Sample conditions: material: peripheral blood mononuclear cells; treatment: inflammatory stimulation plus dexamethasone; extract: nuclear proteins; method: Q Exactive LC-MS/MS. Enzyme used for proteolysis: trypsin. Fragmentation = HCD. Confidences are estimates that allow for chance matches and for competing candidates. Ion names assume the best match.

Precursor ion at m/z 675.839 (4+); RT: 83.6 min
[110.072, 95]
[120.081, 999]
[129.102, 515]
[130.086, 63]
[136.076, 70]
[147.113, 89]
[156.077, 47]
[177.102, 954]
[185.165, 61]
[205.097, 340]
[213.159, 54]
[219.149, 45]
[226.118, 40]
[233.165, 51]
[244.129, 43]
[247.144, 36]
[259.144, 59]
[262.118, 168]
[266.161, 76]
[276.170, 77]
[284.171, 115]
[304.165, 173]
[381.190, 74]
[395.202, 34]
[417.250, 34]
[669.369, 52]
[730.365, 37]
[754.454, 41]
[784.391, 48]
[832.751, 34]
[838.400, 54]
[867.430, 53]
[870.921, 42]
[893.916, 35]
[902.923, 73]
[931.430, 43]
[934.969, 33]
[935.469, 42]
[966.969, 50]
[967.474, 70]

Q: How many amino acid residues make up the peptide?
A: The peptide is 23 residues long.

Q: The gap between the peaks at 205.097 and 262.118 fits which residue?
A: gap=57.021; residue=glycine (G); residue mass=57.021

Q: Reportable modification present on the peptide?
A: Yes, it is modified: oxidation on M17.

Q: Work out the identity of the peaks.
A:
  147.113 y1
  284.171 y2
  669.369 y5
  784.391 y6
  931.430 y7
  730.365 y12^2
  838.400 y14^2
  902.923 y15^2
  966.969 y16^2
  832.751 y21^3
  205.097 b2
  262.118 b3
  129.102 y1-H2O
  130.086 y1-NH3
  266.161 y2-H2O
  395.202 y3-H2O
  867.430 y7-CH4SO
  870.921 y15-CH4SO^2
  893.916 y15-H2O^2
  934.969 y16-CH4SO^2
  177.102 a2
  185.165 int(VL-CO)
  213.159 int(VL)
  219.149 int(FV-CO)
  244.129 int(DK)
  247.144 int(FV)
  276.170 int(FK)
  304.165 int(GFV)
  417.250 int(GFVL)
  110.072 Imm-H
  120.081 Imm-F
  935.469 y16-CH4SO^2 13C
  967.474 y16^2 13C

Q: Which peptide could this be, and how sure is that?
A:
  GFGFVLFKESESVDKVM[+15.9949]DQKEHK: almost certain, 99%

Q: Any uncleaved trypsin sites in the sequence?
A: The number of missed sites is 3: after K8, K15 and K20.

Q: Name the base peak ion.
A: That's Imm-F at m/z 120.081, in other words the immonium ion of phenylalanine.

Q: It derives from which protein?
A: Heterogeneous nuclear ribonucleoprotein D0 (HNRNPD, Q14103), residues 139 to 161.

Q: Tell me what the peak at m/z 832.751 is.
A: Ion: y21^3. m/z: 832.751. Corresponds to the last 21 residues (GFVLFKESESVDKVMDQKEHK), charge 3+.